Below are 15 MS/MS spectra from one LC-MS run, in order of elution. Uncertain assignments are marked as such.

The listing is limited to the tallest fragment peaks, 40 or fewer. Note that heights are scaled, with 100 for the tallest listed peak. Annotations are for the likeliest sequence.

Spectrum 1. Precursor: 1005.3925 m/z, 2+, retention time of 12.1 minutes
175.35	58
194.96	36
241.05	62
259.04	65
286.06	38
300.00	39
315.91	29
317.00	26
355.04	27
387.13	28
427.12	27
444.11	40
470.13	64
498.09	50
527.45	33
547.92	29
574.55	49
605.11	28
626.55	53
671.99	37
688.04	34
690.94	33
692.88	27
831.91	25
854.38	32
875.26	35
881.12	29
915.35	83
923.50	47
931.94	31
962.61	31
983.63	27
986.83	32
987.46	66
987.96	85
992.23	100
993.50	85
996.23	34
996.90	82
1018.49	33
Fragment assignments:
y8+	992.23
b3+	387.13
b4+	444.11
b2-NH3+	241.05
b4-NH3+	427.12
Likeliest peptide: KEEGEEEGEGEDEEEER via the M+1 peak - 70%
Neutral mass: 2008.770 Da (M+1 peak)

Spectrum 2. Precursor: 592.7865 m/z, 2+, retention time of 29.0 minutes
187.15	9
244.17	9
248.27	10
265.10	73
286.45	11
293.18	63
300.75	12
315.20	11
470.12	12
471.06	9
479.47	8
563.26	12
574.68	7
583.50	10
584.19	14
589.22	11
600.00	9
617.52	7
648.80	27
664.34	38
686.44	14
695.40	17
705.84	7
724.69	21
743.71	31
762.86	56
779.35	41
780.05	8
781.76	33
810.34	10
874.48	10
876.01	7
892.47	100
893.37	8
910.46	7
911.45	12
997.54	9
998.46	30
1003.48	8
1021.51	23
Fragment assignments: no ion series assigned
Likeliest peptide: none found
Neutral mass: 1183.558 Da

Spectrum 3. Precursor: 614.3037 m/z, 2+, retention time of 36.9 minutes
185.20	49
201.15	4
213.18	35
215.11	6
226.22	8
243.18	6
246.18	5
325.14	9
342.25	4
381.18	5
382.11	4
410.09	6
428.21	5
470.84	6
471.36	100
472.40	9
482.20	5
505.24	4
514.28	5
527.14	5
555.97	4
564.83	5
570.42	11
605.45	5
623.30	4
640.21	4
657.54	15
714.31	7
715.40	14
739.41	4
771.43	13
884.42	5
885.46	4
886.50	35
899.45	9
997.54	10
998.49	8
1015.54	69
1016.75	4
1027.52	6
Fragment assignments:
y6+	514.28
b9+	657.54
b10+	714.31
b11+	771.43
y3-H2O+	325.14
b9-NH3+	640.21
precursor-H2O++	605.45
Likeliest peptide: GTGRGGGGGGGGGAPR - 25% / SVN(deam)GGPGSPDLAR - 20%
Different peptides fit this precursor.
Neutral mass: 1226.593 Da

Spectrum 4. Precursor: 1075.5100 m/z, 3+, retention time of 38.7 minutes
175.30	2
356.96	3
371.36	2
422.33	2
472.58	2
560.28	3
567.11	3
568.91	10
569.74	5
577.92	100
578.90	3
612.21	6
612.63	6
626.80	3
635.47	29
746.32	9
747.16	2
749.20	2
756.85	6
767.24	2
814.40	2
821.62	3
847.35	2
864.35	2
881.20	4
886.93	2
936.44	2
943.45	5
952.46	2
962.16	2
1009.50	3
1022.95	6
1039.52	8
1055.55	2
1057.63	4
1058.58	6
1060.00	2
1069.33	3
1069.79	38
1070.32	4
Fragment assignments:
y1+	175.30
y6++	356.96
y11++	577.92
y12++	635.47
y17++	886.93
y18++	936.44
b6+	746.32
b9+	1039.52
y10-NH3+	1009.50
y11-H2O++	568.91
precursor-H2O+++	1069.79
b6+ M+1	747.16
Likeliest peptide: RPQYSNPPVQGEVMEGADN(deam)QGAGEQGRPVR - 40%
Neutral mass: 3223.508 Da

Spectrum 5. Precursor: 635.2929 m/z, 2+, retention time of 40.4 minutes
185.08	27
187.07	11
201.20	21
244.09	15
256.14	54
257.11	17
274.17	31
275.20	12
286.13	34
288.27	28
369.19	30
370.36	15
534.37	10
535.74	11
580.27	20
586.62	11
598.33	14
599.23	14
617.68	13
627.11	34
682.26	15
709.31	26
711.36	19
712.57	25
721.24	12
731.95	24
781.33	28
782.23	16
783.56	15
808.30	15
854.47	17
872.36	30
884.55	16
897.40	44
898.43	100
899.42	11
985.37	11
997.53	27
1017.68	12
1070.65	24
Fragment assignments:
y5+	598.33
y6+	711.36
y8+	897.40
y10++	534.37
b3+	274.17
y2-NH3+	201.20
y5-H2O+	580.27
b2-H2O+	185.08
b3-H2O+	256.14
precursor-NH3++	627.11
Likeliest peptide: DSAVN(deam)AIC(cam)YGAK - 95%
Error: +0.4 ppm
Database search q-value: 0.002
Neutral mass: 1268.571 Da

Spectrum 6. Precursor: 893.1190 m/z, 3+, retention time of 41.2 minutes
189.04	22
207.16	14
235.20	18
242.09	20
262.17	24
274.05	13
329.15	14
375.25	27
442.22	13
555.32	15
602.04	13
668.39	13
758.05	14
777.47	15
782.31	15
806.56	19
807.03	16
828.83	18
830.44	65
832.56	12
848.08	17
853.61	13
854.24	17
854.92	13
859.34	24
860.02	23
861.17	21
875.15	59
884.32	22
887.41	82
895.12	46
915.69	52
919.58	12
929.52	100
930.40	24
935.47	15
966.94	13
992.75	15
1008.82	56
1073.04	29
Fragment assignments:
y2+	262.17
y3+	375.25
y8+	832.56
y9+	929.52
y17++	915.69
y19++	1008.82
y20++	1073.04
y24+++	830.44
b2+	189.04
b10+	935.47
b15++	758.05
b16++	806.56
b17++	875.15
b19++	966.94
b3-H2O+	242.09
b4-H2O+	329.15
precursor-H2O+++	887.41
y9+ M+1	930.40
Likeliest peptide: TSASGEEAN(deam)SRPVVQPHPSGSLIIDK - 85%
Error: -0.1 ppm
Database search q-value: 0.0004
Neutral mass: 2676.335 Da

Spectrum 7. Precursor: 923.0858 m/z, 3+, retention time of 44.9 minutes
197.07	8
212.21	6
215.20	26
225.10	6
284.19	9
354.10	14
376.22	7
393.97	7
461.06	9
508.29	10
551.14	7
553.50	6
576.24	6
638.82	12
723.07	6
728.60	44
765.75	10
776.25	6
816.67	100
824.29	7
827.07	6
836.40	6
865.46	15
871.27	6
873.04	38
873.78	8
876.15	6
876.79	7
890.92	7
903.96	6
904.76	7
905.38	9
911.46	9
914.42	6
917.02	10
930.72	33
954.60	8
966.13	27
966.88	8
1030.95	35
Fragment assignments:
y6+	728.60
y7+	865.46
y14++	816.67
y15++	873.04
y16++	930.72
y17++	966.13
y18++	1030.95
b7+	836.40
b2-H2O+	225.10
a2+	215.20
b3-H2O+ or b6++	354.10
b14-H2O++ or b14-NH3++	765.75
precursor-H2O+++	917.02
Likeliest peptide: EIEATYEADIPEEGC(cam)GHHPLQQSR via the M+1 peak - 90%
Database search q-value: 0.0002
Neutral mass: 2766.236 Da (M+1 peak)

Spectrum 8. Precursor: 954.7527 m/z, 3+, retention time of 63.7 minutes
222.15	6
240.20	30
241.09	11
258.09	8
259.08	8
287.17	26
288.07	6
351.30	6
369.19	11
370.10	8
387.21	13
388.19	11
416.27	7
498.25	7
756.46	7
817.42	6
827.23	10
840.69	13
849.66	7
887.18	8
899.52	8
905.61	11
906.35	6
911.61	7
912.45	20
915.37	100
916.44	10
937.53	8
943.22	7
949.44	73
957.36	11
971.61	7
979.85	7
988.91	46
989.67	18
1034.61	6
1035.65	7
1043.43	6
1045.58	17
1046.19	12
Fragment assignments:
y2+	287.17
y3+	416.27
y15++	915.37
y16++	988.91
b2+	258.09
b3+	387.21
b7+	887.18
b8+	1034.61
b2-H2O+	240.20
b3-H2O+	369.19
b4-H2O+	498.25
Likeliest peptide: EKEEEELFPESERPEMLSEQEHM - 90%
Error: -0.3 ppm
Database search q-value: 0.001
Neutral mass: 2861.236 Da
Specificity: one end was not made by the enzyme

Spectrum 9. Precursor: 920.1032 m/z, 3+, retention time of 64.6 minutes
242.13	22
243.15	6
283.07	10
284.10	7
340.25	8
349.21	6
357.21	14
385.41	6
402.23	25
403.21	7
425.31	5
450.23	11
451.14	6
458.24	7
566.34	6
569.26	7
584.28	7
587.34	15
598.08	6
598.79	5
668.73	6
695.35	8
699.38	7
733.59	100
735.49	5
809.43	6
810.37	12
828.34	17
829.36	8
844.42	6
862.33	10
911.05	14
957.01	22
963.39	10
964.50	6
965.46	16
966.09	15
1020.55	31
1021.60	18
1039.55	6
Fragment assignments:
y3+	349.21
y4+	450.23
y8+	862.33
y9+	963.39
y10+	1020.55
b2+	242.13
b3+	402.23
b6+	699.38
b7+	828.34
y8-H2O+	844.42
y19++ or b9-NH3+	965.46
b3+ M+1	403.21
b7+ M+1	829.36
y10+ M+1	1021.60
Likeliest peptide: LQC(cam)PVTEPGQGILENTGTEPGETSDK via the M+1 peak - 90%
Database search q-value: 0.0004
Neutral mass: 2757.288 Da (M+1 peak)

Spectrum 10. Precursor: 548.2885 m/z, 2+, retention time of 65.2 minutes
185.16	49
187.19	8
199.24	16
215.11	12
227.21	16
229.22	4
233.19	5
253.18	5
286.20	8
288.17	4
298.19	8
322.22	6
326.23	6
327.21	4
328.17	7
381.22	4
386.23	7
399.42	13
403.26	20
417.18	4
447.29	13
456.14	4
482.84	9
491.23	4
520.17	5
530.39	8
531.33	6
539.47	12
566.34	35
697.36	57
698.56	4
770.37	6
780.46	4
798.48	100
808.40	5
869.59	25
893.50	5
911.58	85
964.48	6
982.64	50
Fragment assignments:
y3+	403.26
y4+	566.34
y5+	697.36
y6+	798.48
y7+	911.58
y8+	982.64
b2+	185.16
b3+	298.19
b4+	399.42
b5+	530.39
y2-H2O+	288.17
y3-NH3+	386.23
y6-H2O+	780.46
y7-H2O++	447.29
y8-H2O+	964.48
y8-H2O++	482.84
b4-H2O+	381.22
precursor-H2O++	539.47
y5+ M+1	698.56
Likeliest peptide: IALTMYPMR - 99%
Error: +0.7 ppm
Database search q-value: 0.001
Neutral mass: 1094.562 Da
Specificity: one end was not made by the enzyme

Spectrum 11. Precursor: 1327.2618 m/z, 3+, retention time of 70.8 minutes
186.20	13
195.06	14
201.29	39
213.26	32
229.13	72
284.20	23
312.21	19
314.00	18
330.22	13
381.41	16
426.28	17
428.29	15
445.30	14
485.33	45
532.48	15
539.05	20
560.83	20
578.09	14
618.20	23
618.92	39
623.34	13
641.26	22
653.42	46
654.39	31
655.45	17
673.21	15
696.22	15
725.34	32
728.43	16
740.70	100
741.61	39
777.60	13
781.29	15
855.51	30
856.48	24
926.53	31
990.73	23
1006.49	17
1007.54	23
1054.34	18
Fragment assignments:
y4+	485.33
y6+	653.42
y8+	855.51
y8++	428.29
y9+	926.53
y10++	532.48
y11++	560.83
y21++	1054.34
b2+	229.13
b3+	330.22
b6+	641.26
b3-H2O+	312.21
b6-H2O+	623.34
a2+	201.29
Likeliest peptide: VETPDVNLDQEEEIQMETDEGQGGVN(deam)GHADSPAPVNR via the M+2 peak - 85%
Neutral mass: 3978.764 Da (M+2 peak)

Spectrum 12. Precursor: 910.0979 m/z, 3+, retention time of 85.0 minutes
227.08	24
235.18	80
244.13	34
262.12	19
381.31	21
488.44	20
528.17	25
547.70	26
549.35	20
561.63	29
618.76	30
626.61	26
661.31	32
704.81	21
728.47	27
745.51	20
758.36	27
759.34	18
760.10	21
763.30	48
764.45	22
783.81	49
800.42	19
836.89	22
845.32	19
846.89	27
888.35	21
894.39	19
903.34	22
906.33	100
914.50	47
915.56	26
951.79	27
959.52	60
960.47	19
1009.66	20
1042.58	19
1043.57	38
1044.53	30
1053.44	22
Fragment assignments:
y2+	244.13
y3+	381.31
y4+	528.17
y6+	728.47
y8+	914.50
y9+	1043.57
y14++	846.89
y15++	903.34
y15-H2O++	894.39
a2+	235.18
y8+ M+1	915.56
Likeliest peptide: VYPETGYINYDQLEEN(deam)ASLFHPK - 60% / VYPETGYIN(deam)YDQLEENASLFHPK - 15%
The peaks do not settle the modification site.
Neutral mass: 2727.272 Da

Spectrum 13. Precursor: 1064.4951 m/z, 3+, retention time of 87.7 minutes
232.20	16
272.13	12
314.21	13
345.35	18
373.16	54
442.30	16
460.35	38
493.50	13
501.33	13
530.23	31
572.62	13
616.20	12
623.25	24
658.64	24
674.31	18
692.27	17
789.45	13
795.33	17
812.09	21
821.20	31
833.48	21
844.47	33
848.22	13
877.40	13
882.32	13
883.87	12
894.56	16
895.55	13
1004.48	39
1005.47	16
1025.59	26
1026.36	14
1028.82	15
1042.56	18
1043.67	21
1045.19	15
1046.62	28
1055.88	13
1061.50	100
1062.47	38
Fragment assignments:
y2+	232.20
y3+	345.35
y5+	530.23
y6+	658.64
y8+	844.47
y9+	1004.48
y10+	1061.50
b8+	795.33
b9+	894.56
b10+	1025.59
b16++	821.20
b16-H2O++	812.09
y9+ M+1	1005.47
y10+ M+1	1062.47
Likeliest peptide: VASGN(deam)DHLVMLTNDGDLYTLGC(cam)GEQGQLGR - 80%
Neutral mass: 3190.463 Da

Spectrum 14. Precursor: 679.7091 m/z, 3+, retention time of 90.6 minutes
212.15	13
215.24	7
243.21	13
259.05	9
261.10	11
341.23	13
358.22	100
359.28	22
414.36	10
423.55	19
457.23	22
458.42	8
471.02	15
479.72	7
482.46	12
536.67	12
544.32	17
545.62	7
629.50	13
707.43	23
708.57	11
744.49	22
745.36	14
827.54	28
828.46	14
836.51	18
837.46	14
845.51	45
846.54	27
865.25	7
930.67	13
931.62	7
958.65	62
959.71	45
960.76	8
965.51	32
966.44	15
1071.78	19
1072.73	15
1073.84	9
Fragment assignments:
y2+	261.10
y3+	358.22
y4+	457.23
y5+	544.32
y6+	707.43
y7+	836.51
y8+	965.51
b4+	482.46
b5+	629.50
b6+	744.49
b7+	845.51
b7++	423.55
b8+	958.65
b8++	479.72
b9+	1071.78
b9++	536.67
y2-H2O+	243.21
b7-H2O+	827.54
b8-H2O++	471.02
y3-NH3+ or a3+	341.23
y3+ M+1	359.28
y4+ M+1	458.42
y6+ M+1	708.57
b7-H2O+ M+1	828.46
b7+ M+1	846.54
b8+ M+1	959.71
y8+ M+1	966.44
b9+ M+1	1072.73
Likeliest peptide: RIVLFDTLLEEYSVPNK via the M+1 peak - 99%
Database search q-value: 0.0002
Neutral mass: 2036.105 Da (M+1 peak)

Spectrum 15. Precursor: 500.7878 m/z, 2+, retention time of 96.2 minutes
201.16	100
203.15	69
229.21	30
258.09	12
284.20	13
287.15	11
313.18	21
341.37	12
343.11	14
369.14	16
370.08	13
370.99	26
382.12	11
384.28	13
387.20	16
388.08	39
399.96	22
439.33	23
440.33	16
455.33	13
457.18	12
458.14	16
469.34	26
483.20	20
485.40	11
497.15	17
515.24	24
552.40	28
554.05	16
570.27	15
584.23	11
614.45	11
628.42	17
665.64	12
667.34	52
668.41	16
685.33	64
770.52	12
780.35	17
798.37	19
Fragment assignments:
y2+	203.15
y7+	614.45
b2+	229.21
b4+	387.20
b5+	458.14
b6+	515.24
b7+	628.42
b9+	798.37
b4-H2O+	369.14
b6-H2O+	497.15
b8-H2O+	667.34
b9-H2O+	780.35
a2+	201.16
y8+ or b8+	685.33
b8-H2O+ M+1	668.41
Likeliest peptide: DLSAAGIGLLA - 98%
Error: +1.0 ppm
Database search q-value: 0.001
Neutral mass: 999.561 Da
Specificity: one end was not made by the enzyme

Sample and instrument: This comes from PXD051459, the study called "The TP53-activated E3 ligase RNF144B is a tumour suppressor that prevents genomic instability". The sample is from Mus musculus. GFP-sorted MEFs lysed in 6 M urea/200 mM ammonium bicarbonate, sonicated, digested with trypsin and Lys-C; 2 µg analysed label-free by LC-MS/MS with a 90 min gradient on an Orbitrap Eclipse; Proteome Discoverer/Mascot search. Enzymatic digestion was performed using trypsin. The instrument was Orbitrap Eclipse, and the fragmentation method was HCD. The fragment scans are low resolution (about ±0.5 m/z).